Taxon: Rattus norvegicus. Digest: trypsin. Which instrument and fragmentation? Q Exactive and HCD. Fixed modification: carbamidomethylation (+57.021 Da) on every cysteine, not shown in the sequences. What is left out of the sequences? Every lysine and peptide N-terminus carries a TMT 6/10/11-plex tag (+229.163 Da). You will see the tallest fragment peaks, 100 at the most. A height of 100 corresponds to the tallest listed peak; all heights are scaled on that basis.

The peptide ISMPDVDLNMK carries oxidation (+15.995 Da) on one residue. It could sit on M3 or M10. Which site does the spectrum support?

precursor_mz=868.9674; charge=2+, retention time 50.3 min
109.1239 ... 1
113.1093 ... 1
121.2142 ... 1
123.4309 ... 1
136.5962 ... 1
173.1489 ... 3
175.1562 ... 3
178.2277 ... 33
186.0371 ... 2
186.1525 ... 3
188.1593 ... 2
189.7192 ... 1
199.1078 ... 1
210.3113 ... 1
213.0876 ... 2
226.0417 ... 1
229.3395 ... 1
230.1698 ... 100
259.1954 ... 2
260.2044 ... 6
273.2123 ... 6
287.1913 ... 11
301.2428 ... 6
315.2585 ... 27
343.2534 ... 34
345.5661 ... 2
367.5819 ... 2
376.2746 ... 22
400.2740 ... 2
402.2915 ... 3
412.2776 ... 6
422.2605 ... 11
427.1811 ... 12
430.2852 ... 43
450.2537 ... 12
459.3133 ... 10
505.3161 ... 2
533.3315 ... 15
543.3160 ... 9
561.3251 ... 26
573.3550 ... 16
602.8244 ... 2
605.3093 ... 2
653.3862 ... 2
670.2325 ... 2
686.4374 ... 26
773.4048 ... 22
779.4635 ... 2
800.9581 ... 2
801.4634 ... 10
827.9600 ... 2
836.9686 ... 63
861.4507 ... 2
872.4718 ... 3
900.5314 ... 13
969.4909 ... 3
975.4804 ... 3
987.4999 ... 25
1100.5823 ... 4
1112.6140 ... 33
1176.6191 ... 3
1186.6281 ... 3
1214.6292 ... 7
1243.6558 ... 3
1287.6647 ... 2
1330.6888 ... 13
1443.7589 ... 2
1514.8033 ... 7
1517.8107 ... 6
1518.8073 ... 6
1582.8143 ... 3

The modified site is M10, giving ISMPDVDLNM[Oxidation]K. The ion evidence from b3 at 561.3251, b5 at 773.4048 and b7 at 987.4999 matches a modified M10 and not a modification on M3.

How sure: 99%
Ion assignments:
230.1698 → cleaved tag
315.2585 → a1
343.2534 → b1
376.2746 → y1
402.2915 → a2
412.2776 → b2-H2O
427.1811 → internal-PDVD
430.2852 → b2
459.3133 → y2-CH4SO
533.3315 → a3
543.3160 → b3-H2O
561.3251 → b3
573.3550 → y3-CH4SO
686.4374 → y4-CH4SO
773.4048 → b5
801.4634 → y5-CH4SO
836.9686 → parent-CH4SO 2+
872.4718 → b6
900.5314 → y6-CH4SO
969.4909 → b7-H2O
987.4999 → b7
1100.5823 → b8
1112.6140 → y8-CH4SO
1176.6191 → y8
1186.6281 → a9
1214.6292 → b9
1243.6558 → y9-CH4SO
1330.6888 → y10-CH4SO